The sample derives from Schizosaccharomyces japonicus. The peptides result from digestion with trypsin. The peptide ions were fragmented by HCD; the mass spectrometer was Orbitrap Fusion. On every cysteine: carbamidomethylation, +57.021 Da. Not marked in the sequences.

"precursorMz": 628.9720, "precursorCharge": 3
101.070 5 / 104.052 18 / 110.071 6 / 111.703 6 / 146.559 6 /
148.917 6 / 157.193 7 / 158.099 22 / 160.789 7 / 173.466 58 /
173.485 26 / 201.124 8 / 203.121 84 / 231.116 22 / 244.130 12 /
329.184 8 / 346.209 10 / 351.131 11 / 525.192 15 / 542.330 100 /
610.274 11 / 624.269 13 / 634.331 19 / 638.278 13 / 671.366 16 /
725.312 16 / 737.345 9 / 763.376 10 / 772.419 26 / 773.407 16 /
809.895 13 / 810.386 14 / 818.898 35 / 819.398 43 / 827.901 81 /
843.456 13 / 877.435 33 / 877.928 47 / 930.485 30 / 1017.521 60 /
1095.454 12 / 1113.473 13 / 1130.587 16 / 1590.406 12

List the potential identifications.
MVEEEHLSSATEPVQAK, 0.99

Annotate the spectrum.
y5: 542.330
a2: 203.121
y15++: 827.901
y10: 1017.521
y16++ isotope: 877.928
y15-NH3++: 819.398
y15-H2O++: 818.898
y16++: 877.435
y9: 930.485
y7: 772.419
b2: 231.116
y12++: 634.331
immonium M: 104.052
y11: 1130.587
y6: 671.366
internal EEEH: 525.192
y8: 843.456
b10: 1113.473
y14++: 763.376
y3: 346.209
y3-NH3: 329.184
y2-NH3: 201.124
immonium H: 110.071
immonium Q: 101.070